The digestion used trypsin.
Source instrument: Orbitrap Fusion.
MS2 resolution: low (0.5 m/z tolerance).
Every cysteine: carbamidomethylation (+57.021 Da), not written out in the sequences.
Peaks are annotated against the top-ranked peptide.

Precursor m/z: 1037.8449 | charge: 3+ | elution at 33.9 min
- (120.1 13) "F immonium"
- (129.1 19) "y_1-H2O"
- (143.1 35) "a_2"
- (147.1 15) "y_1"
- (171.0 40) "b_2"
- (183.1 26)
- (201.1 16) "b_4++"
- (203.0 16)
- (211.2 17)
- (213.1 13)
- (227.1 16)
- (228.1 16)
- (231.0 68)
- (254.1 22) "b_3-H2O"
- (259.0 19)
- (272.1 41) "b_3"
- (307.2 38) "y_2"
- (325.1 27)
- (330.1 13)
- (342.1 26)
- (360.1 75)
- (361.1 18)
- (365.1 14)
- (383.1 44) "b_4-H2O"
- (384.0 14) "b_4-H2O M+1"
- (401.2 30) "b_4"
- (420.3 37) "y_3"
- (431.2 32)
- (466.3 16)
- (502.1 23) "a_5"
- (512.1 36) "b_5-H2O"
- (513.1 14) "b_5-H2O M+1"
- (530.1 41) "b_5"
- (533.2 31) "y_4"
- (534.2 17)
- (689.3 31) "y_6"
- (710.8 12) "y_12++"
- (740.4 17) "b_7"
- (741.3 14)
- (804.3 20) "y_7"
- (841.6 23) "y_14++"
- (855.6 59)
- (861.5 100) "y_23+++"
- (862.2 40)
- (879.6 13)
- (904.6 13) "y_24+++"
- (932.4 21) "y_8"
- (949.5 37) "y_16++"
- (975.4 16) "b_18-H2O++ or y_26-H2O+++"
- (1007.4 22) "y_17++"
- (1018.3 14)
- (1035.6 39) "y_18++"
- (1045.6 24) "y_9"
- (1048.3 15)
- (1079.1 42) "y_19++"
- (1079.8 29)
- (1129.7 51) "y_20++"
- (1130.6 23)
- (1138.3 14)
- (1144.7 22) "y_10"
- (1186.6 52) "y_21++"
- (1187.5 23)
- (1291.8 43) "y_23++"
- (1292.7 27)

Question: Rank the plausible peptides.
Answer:
1) AVTEEPINTSGDTDNFFEVLKDGVILCK | 99%

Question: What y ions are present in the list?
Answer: y1, y2, y3, y4, y6, y7, y8, y9, y10, y12, y14, y16, y17, y18, y19, y20, y21, y23 and y24.

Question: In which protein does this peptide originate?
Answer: Transgelin (Chd64, Q9VZI1, Drosophila melanogaster), residues 37 to 64.